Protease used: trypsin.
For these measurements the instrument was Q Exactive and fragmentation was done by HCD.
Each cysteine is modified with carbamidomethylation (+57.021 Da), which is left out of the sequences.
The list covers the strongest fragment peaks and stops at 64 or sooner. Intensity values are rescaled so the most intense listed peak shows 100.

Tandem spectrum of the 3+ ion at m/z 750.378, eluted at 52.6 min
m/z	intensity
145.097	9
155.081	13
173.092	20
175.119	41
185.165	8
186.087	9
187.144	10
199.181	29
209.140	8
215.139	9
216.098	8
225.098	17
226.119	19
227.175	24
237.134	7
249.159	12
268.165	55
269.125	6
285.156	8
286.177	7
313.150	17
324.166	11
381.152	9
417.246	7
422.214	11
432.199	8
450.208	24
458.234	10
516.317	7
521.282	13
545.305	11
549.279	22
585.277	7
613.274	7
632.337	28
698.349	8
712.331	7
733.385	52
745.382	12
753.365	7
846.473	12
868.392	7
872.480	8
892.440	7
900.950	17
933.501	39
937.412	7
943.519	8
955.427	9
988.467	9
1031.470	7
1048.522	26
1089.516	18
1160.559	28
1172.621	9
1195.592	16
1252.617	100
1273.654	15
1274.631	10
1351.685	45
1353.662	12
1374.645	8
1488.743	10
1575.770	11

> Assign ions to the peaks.
* 175.119 = y1 +R
* 417.246 = y3 +IE
* 545.305 = y4 +Q
* 632.337 = y5 +S
* 733.385 = y6 +T
* 846.473 = y7 +I
* 933.501 = y8 +S
* 1048.522 = y9 +D
* 1195.592 = y10 +F
* 1252.617 = y11 +G
* 1351.685 = y12 +V
* 1488.743 = y13 +H
* 1575.770 = y14 +S
* 900.950 = y16++ +PQ
* 173.092 = b2 +AT
* 286.177 = b3 +I
* 892.440 = y16-NH3++
* 155.081 = b2-H2O
* 268.165 = b3-H2O
* 145.097 = a2
* 187.144 = int. TI-CO
* 209.140 = int. HV-CO
* 215.139 = int. TI
* 216.098 = int. QS
* 225.098 = int. SH
* 226.119 = int. PQ
* 237.134 = int. HV
* 313.150 = int. PQS
* 324.166 = int. SHV
* 450.208 = int. PQSH
* 549.279 = int. PQSHV

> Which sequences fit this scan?
ATIYPQSHVGFDSITSQIER, probability 99%